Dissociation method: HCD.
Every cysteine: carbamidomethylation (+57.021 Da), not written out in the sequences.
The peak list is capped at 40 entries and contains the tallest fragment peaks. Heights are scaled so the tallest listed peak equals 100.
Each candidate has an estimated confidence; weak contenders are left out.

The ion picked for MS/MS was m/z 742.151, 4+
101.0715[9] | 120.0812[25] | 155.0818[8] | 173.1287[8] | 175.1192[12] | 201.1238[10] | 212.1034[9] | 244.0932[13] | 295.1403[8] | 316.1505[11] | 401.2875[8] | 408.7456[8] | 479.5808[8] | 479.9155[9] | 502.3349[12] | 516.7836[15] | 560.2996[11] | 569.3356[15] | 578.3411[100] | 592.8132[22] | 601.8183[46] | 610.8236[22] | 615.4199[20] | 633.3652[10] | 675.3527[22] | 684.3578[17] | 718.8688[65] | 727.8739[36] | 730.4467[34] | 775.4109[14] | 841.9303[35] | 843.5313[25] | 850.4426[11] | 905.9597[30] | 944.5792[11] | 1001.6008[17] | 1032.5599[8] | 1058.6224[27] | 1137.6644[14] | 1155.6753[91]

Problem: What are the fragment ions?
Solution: 175.1192 y1 +R, 401.2875 y3 +LI, 502.3349 y4 +T, 615.4199 y5 +L, 730.4467 y6 +D, 843.5313 y7 +L, 944.5792 y8 +T, 1001.6008 y9 +G, 1058.6224 y10 +G, 1155.6753 y11 +P, 578.3411 y11^2, 408.7456 b7^2, 1032.5599 b9 +TD, 516.7836 b9^2, 560.2996 b10^2 +S, 610.8236 b11^2 +T, 684.3578 b12^2 +F, 727.8739 b13^2 +S, 841.9303 b15^2 +LD, 905.9597 b16^2 +Q, 1137.6644 y11-H2O, 569.3356 y11-H2O^2, 633.3652 y12-H2O^2, 601.8183 b11-H2O^2, 675.3527 b12-H2O^2, 718.8688 b13-H2O^2, 775.4109 b14-H2O^2, 155.0818 int(PG), 173.1287 int(SL-CO), 201.1238 int(SL), 212.1034 int(PGG), 244.0932 int(DQ), 316.1505 int(SLD), 101.0715 immonium Q, 120.0812 immonium F

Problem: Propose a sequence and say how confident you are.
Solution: RPLHQLATDSTFSLDQPGGTLDLTLIR, probability 0.99